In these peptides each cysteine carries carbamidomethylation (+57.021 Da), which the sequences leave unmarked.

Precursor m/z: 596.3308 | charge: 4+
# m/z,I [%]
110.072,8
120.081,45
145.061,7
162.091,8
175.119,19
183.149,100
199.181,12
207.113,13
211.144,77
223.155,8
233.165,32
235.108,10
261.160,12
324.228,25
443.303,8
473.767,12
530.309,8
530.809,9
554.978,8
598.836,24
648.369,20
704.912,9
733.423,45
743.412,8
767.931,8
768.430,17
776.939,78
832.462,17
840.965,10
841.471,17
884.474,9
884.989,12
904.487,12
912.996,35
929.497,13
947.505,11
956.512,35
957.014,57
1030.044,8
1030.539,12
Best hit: PLLFSGSQSGLVHIWSLQTRR (0.99)
Modifications: none
Molecular formula: C108H172N32O29
Calculated monoisotopic mass: 2381.2968 Da
Error: -1.1 ppm
Share of listed intensity explained: 93%
Backbone bonds with an ion: 13 of 20
Protein: Guanine nucleotide-binding protein subunit beta-like protein 1 (GNB1L, Q9BYB4)
Species: Homo sapiens
Order not shown by the fragments: P1-L2, G6-S7, W15-R20
Fragment ions: imm. H = 110.072, imm. F = 120.081, int(SG) = 145.061, y1+ = 175.119, a2+ = 183.149, int(FS-CO) = 207.113, b2+ = 211.144, int(LF-CO) = 233.165, int(FS) = 235.108, int(LF) = 261.160, b3+ = 324.228, y7++ = 473.767, y8++ = 530.309, y8++ iso1 = 530.809, y9++ = 598.836, y10++ = 648.369, y11++ = 704.912, y12++ = 733.423, y6-NH3+ = 743.412, y13-H2O++ = 767.931, y13-NH3++ = 768.430, y13++ = 776.939, y14-NH3++ = 832.462, y14++ = 840.965, y14++ iso1 = 841.471, y16-NH3++ = 904.487, y16++ = 912.996, y7-NH3+ = 929.497, y17-H2O++ = 947.505, y17++ = 956.512, y17++ iso1 = 957.014, y18++ = 1030.044, y18++ iso1 = 1030.539

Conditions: Sampled organism(s): Homo sapiens. The protease here was trypsin. The method of fragmentation was HCD.